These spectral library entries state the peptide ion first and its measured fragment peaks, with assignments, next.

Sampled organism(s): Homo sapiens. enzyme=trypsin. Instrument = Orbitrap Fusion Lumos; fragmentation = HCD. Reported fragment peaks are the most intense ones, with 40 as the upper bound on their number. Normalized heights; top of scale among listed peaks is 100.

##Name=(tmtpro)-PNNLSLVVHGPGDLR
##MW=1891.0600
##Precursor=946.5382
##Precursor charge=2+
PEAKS
175.119 : 12% y1
178.403 : 8%
178.410 : 63%
230.170 : 13%
288.203 : 100% y2
305.214 : 12% whole tag
614.326 : 26% y6
630.354 : 17% b3
743.438 : 14% b4
751.385 : 23% y7
830.470 : 10% b5
850.453 : 15% y8
917.022 : 12%
938.033 : 16% parent-NH3++
938.527 : 52%
943.554 : 15% b6
949.522 : 8% y9
950.524 : 10% y9 isotope
1042.622 : 26% b7
1141.691 : 17% b8
1142.694 : 21% b8 isotope
1149.637 : 15% y11
1150.640 : 27%
1263.724 : 13%
1279.753 : 14%
1377.766 : 11%
1444.738 : 9%
1449.753 : 8%
1450.755 : 10%
1491.809 : 8%
1588.861 : 19%
1604.872 : 9% b13
1605.875 : 38%
1663.906 : 15%
1714.909 : 13%
1718.926 : 10%
1730.934 : 21%
1731.933 : 68%
1735.944 : 52%
1737.950 : 71%
Chance of being right: 99%

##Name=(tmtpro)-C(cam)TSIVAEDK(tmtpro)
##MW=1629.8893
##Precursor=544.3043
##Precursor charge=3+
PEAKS
143.118 : 5% int. VA-CO
149.539 : 5%
149.545 : 6%
149.550 : 3%
156.077 : 3%
171.113 : 5% int. VA
173.092 : 10% int. AE-CO
201.087 : 8% int. AE
226.164 : 3% y1++
227.066 : 3%
229.141 : 3%
230.170 : 4%
283.678 : 3% y2++
296.148 : 3%
305.215 : 7% whole tag
309.156 : 21%
318.161 : 15%
339.194 : 3% y3-H2O++
374.704 : 8%
388.289 : 5%
404.284 : 3%
451.321 : 41% y1
465.246 : 9% b1
532.343 : 4%
548.284 : 3% b2-H2O
566.294 : 11% b2
566.348 : 56% y2
625.331 : 5% a3
635.315 : 47% b3-H2O
652.324 : 3%
653.326 : 72% b3
677.380 : 9% y3-H2O
695.391 : 37% y3
738.415 : 17% a4
748.401 : 14% b4-H2O
765.413 : 4%
766.414 : 100% b4
819.462 : 3%
865.483 : 21% b5
936.515 : 4% b6
Chance of being right: 99%